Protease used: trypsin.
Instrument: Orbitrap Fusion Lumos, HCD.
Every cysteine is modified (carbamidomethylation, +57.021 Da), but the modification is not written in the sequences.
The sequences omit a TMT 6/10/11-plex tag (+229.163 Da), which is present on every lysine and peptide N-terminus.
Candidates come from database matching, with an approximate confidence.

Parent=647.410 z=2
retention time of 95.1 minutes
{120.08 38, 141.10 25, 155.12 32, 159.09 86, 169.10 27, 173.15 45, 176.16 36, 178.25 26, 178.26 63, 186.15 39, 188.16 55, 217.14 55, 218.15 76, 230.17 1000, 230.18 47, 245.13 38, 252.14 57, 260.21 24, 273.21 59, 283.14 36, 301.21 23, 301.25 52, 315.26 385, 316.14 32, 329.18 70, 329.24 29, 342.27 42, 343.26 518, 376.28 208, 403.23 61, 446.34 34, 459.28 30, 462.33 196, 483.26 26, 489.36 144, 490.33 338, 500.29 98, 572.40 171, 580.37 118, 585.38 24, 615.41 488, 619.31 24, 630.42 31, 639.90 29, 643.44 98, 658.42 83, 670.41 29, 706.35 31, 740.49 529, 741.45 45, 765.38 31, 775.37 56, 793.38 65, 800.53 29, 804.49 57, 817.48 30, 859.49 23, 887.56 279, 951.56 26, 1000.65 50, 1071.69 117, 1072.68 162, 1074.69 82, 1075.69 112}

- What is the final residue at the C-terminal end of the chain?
  K, that is, lysine.

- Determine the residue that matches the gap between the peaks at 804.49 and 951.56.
  Peak-to-peak difference 147.07; matches phenylalanine (F), residue mass 147.07.

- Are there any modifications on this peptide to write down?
  Affirmative: oxidation on M5.

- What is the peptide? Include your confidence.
  IFPAM[Oxidation]LK, 0.99

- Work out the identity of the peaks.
  120.08 = imm. F; 230.17 = intact tag; 315.26 = a1; 316.14 = internal PAM[Oxidation]; 343.26 = b1; 376.28 = y1; 462.33 = a2; 489.36 = y2; 490.33 = b2; 572.40 = y3-CH4SO; 615.41 = p-CH4SO++; 630.42 = a4; 643.44 = y4-CH4SO; 658.42 = b4; 740.49 = y5-CH4SO; 741.45 = b5-CH4SO; 804.49 = y5; 887.56 = y6-CH4SO; 951.56 = y6

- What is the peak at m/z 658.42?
  The ion observed at m/z 658.42 is b4. It represents the first 4 residues (IFPA), charge 1+.

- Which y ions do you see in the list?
  y1, y2, y5 and y6.

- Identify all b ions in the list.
  b1, b2 and b4.

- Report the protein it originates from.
  Hemolysin A (Dhaf_3487, B8FQ44), residues 163 to 169.